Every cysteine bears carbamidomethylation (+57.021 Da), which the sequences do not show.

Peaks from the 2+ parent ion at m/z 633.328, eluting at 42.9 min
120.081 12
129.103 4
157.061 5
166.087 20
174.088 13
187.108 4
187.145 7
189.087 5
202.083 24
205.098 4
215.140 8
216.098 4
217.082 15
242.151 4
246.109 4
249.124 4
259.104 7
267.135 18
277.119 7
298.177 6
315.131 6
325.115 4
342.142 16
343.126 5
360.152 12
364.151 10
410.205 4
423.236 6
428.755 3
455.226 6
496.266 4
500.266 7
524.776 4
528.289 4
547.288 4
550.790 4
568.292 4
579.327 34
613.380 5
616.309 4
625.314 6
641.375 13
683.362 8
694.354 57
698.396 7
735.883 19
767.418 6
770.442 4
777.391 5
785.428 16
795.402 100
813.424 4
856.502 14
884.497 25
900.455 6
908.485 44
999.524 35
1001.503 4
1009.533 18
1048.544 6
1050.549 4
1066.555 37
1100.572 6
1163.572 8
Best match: VSGRQIGSVDTF - very high, 99%
PTMs: none; Molecular formula: C54H88N16O19; Protein's organism: Homo sapiens; Precursor neutral mass: 1264.641 Da; Stretches of unproven order: V1-S2, G3-Q5
Marked peaks: 166.087 [y1], 267.135 [y2], 187.108 [b2], 528.289 [b5], 641.375 [b6], 698.396 [b7], 785.428 [b8], 884.497 [b9], 999.524 [b10], 500.266 [b10²⁺], 1100.572 [b11], 550.790 [b11²⁺], 249.124 [y2-H2O], 364.151 [y3-H2O], 767.418 [b8-H2O], 613.380 [a6], 856.502 [a9], 120.081 [immonium F]

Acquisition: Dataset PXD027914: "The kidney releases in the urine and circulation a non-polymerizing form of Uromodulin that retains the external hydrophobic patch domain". Sample from Homo sapiens. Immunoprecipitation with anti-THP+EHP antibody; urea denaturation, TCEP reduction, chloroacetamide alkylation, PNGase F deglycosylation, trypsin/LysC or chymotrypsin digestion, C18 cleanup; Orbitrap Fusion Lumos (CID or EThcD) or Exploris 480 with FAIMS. Experimental condition: method: Orbitrap Fusion Lumos, chymotrypsin digest, EThcD. Enzyme used for proteolysis: chymotrypsin. Acquired with HCD fragmentation.